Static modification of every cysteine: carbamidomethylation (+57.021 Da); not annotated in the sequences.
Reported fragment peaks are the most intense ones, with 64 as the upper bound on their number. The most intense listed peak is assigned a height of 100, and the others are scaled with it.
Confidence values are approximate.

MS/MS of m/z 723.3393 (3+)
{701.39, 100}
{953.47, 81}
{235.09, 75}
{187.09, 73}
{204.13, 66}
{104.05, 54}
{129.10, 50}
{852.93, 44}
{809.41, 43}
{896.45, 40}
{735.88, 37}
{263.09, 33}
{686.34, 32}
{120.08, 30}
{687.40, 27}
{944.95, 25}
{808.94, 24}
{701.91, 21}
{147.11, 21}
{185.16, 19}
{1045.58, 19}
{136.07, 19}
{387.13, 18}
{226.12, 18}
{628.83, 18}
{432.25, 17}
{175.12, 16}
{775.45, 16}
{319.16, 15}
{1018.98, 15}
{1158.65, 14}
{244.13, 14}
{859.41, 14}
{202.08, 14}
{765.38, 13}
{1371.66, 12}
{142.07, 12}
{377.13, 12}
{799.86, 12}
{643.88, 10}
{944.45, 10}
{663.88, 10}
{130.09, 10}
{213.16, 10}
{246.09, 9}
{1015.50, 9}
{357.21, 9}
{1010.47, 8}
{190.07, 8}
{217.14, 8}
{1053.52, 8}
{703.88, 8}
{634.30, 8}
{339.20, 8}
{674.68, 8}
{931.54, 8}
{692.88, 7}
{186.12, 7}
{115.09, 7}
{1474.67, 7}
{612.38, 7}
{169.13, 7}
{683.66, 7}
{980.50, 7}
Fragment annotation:
imm. M: 104.05
imm. F: 120.08
y(1)-H2O+: 129.10
y(1)-NH3+: 130.09
y(1)+: 147.11
y(2)-H2O+: 186.12
NS internal: 202.08
y(2)+: 204.13
PQ internal: 226.12
a(2)+: 235.09
MN internal: 246.09
b(2)+: 263.09
y(3)+: 319.16
b(3)+: 377.13
y(4)+: 432.25
y(11)++: 628.83
y(6)+: 634.30
y(12)++: 686.34
y(13)++: 735.88
y(14)++: 809.41
y(15)++: 852.93
y(8)+: 859.41
y(16)++: 896.45
y(17)-H2O++: 944.45
y(17)-NH3++: 944.95
y(17)++: 953.47
y(18)-NH3++: 1010.47
y(9)+: 1015.50
y(18)++: 1018.98
y(12)+: 1371.66
Candidate sequences:
#1 MMNSSFVDLQRPQSDLDGK 0.99
Modified residues: none | Theoretical neutral mass: 2167.0038 Da | Precursor mass error: -3.6 ppm | Intensity explained: 60%

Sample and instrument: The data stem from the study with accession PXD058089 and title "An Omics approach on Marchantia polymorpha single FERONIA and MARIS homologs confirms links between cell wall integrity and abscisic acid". The sample analysed here came from Marchantia polymorpha. The sample: run type: fraction series; material: thallus with rhizoids; pooled conditions: Tak-1, Tak-2, Mpfer-1, Mpmri-1; extract: strong cation exchange fractionation; fraction: SCX fraction 7. The digesting enzyme was trypsin. Acquisition: HCD on Q Exactive Plus.